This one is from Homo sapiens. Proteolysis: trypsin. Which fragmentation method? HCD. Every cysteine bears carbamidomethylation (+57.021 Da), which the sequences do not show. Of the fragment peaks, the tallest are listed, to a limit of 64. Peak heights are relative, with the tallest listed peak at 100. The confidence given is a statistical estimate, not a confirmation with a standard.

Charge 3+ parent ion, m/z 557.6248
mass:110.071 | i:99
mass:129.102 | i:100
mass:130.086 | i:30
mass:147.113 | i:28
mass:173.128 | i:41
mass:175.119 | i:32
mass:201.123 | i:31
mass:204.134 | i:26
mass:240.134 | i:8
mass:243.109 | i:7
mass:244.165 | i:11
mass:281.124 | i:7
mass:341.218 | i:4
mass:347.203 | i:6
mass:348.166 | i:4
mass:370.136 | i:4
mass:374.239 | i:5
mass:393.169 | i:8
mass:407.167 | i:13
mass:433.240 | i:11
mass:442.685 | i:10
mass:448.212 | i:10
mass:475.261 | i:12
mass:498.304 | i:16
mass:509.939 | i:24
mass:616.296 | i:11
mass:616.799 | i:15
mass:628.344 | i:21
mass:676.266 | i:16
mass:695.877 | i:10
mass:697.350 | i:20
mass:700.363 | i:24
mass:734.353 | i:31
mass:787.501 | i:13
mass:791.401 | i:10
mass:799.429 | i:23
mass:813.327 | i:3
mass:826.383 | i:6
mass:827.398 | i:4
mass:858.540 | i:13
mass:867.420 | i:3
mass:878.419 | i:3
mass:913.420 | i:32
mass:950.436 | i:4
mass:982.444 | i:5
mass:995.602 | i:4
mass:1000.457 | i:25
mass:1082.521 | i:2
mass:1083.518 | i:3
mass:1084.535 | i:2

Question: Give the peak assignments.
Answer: 110.07 = imm H | 129.10 = y1-H2O | 130.09 = y1-NH3 | 147.11 = y1 | 204.13 = y2 | 244.17 = y5++ | 281.12 = b2 | 341.22 = internal-LGIG | 374.24 = y4 | 407.17 = b6++ | 442.69 = b7++ | 498.30 = y10++ | 509.94 = y14+++ | 676.27 = b5 | 695.88 = y13++ | 787.50 = y8 | 813.33 = b6 | 858.54 = y9 | 995.60 = y10

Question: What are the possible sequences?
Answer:
  [Acetyl]-THEEHHAAKTLGIGK, probability 0.99